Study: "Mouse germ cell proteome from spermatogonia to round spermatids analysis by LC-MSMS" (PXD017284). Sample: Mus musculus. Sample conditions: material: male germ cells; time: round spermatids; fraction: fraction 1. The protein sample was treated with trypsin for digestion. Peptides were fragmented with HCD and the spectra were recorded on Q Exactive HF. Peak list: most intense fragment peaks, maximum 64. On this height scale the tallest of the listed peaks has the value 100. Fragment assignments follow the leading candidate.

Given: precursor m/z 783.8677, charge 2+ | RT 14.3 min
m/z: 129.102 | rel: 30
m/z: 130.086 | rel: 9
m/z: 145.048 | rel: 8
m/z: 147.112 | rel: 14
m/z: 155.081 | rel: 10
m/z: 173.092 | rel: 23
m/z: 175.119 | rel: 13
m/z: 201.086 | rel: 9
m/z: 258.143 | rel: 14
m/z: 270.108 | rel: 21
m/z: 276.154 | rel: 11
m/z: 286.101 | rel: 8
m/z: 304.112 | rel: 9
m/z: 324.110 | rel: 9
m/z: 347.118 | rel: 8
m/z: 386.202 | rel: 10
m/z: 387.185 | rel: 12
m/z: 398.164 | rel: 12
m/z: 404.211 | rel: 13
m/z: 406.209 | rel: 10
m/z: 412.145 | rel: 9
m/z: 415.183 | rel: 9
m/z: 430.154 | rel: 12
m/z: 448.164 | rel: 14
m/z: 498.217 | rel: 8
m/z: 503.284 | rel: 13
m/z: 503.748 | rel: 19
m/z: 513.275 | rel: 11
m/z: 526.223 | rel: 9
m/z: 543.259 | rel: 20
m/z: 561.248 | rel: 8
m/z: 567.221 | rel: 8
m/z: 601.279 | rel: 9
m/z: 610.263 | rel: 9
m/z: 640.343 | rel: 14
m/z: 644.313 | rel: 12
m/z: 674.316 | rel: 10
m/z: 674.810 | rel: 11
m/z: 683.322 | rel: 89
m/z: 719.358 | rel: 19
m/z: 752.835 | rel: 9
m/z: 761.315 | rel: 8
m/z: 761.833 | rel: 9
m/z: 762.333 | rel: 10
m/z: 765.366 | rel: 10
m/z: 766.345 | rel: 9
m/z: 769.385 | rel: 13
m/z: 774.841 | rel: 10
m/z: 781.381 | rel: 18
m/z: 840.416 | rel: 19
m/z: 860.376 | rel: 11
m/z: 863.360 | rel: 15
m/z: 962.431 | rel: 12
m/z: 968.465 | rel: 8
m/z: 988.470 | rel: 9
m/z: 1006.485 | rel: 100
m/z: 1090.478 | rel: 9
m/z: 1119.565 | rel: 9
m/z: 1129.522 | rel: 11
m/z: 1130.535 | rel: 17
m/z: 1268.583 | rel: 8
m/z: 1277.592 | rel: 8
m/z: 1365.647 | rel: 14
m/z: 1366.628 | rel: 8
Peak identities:
m/z 129.102: y1-H2O
m/z 130.086: y1-NH3
m/z 147.112: y1
m/z 286.101: int(SDT-H2O)
m/z 304.112: int(SDT)
m/z 347.118: b4
m/z 406.209: y3
m/z 430.154: b5-H2O
m/z 448.164: b5
m/z 503.748: y8^2
m/z 561.248: b6
m/z 601.279: int(PQHTH)
m/z 644.313: y5
m/z 761.315: int(PQHTHC[Carbamidomethyl])
m/z 781.381: y6
m/z 988.470: y8-H2O
m/z 1006.485: y8
m/z 1119.565: y9
Shortlist:
1. GSSDTLPQHTHC[Carbamidomethyl]VK, 99%
Molecular formula: C64H103N21O23S
Calculated monoisotopic mass: 1565.7256 Da
Precursor mass error: -3.1 ppm
Matched intensity: 33%
From protein: Zinc finger protein 597 (Zfp597, E9Q6S0)
Position in protein: 285-298
Order not shown by the fragments: G1-D4, P7-Q8, T10-H11, C12-V13